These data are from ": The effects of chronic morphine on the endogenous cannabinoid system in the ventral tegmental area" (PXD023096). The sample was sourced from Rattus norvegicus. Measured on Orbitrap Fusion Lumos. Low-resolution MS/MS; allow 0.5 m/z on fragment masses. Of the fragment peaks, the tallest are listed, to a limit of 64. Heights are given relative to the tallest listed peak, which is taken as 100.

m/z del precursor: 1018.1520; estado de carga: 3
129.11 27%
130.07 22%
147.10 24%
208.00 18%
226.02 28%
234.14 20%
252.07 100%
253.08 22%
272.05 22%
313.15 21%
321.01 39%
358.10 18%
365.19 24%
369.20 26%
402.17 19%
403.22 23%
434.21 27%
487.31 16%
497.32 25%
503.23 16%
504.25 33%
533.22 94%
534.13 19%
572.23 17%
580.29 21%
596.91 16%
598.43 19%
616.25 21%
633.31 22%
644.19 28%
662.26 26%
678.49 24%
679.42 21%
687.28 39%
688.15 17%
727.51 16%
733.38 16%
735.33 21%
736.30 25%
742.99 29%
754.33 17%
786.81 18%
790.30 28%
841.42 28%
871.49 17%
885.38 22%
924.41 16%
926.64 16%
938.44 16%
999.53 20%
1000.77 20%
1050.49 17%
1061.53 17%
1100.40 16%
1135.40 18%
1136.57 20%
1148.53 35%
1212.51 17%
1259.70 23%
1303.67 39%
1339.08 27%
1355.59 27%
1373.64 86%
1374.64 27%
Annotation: 147.10: y1 +K, 234.14: y2 +S, 321.01: y3 +S, 533.22: y5 +PD, 662.26: y6 +E, 790.30: y7 +K, 1061.53: y10 +GTL, 1148.53: y11 +S, 1373.64: y13 +PQ, 687.28: y13^2+, 733.38: y20^3+, 129.11: y1-18, 885.38: y8-18, 1355.59: y13-18, 678.49: y13-18^2+, 1303.67: y24-98^2+, 252.07: b3-98, 365.19: b4-98, 727.51: b13-98^2+, 534.13: y5 isotope, 1374.64: y13 isotope
Ranked matches:
- T[Phospho]PALS[Phospho]PQRPLTTQQPQSGTLKEPDSSK	uncertain
- T[Phospho]PALSPQRPLTT[Phospho]QQPQSGTLKEPDSSK	outside chance
- T[Phospho]PALSPQRPLT[Phospho]TQQPQSGTLKEPDSSK	outside chance
- TPALS[Phospho]PQRPLT[Phospho]TQQPQSGTLKEPDSSK	outside chance
Localization is not certain.
Source protein: Synapsin-2 (Syn2, Q63537)
Protein positions: 422-448
Observed mass: 3051.434 Da